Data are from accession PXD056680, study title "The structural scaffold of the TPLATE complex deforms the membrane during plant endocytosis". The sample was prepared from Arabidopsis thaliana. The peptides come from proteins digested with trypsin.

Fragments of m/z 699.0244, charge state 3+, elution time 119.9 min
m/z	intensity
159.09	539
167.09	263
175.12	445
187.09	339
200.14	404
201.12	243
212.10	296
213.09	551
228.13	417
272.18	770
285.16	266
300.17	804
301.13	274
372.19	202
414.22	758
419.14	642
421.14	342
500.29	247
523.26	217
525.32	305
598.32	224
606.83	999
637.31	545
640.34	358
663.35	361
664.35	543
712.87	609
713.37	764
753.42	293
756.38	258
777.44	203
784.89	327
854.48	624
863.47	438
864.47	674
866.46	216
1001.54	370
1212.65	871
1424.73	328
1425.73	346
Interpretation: IWNLGSPDPNFTLDAH(+57.02)LK
Confidence in the match: 0.70
Assigned peaks:
- 525.32: y4
- 640.34: y5
- 753.42: y6
- 854.48: y7
- 1001.54: y8
- 1212.65: y10
- 606.83: y10++
- 664.35: y11++
- 1424.73: y12
- 712.87: y12++
- 756.38: y13++
- 784.89: y14++
- 300.17: b2
- 414.22: b3
- 598.32: y10-NH3++
- 272.18: a2
- 200.14: internal NL-CO
- 212.10: internal PN
- 213.09: internal PD
- 228.13: internal NL
- 285.16: internal NLG
- 301.13: internal WN
- 372.19: internal NLGS
- 159.09: imm. W
- 713.37: y12++ M+1
- 1425.73: y12 M+1